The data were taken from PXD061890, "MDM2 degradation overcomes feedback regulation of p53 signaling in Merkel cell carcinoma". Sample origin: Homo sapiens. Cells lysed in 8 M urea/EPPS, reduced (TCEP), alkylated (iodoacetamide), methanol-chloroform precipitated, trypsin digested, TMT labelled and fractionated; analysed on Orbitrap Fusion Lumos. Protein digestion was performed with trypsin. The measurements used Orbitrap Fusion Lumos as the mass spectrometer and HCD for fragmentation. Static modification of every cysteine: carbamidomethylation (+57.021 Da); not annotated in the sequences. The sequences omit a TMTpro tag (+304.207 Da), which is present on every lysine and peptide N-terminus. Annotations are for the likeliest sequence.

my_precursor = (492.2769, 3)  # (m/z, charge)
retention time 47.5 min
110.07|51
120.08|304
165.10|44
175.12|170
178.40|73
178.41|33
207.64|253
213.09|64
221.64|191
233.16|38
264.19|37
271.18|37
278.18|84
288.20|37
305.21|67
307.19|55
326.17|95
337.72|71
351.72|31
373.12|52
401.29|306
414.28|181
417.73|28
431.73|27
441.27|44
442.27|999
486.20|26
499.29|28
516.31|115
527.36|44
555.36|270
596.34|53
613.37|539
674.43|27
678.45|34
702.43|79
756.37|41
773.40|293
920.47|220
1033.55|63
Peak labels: 110.07 imm H, 120.08 imm F, 175.12 y1, 213.09 int PD, 221.64 b1^2, 271.18 y2-NH3, 278.18 b2^2, 288.20 y2, 305.21 tag ion, 307.19 y5^2, 326.17 int PDL, 351.72 b3^2, 373.12 int CPD, 401.29 y3, 414.28 a1, 431.73 b4^2, 442.27 b1, 486.20 int CPDL, 499.29 y4-NH3, 516.31 y4, 527.36 a2, 555.36 b2, 596.34 y5-NH3, 613.37 y5, 674.43 a3, 702.43 b3, 756.37 y6-NH3, 773.40 y6, 920.47 y7, 1033.55 y8
Top candidate: HLFCPDLLR
Posterior probability: 99%
Close rivals: -
Theoretical neutral mass: 1473.8087 Da; Precursor mass error: +0.1 ppm; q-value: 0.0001; Protein: Peroxisomal 2,4-dienoyl-CoA reductase [(3E)-enoyl-CoA-producing] (DECR2, Q9NUI1)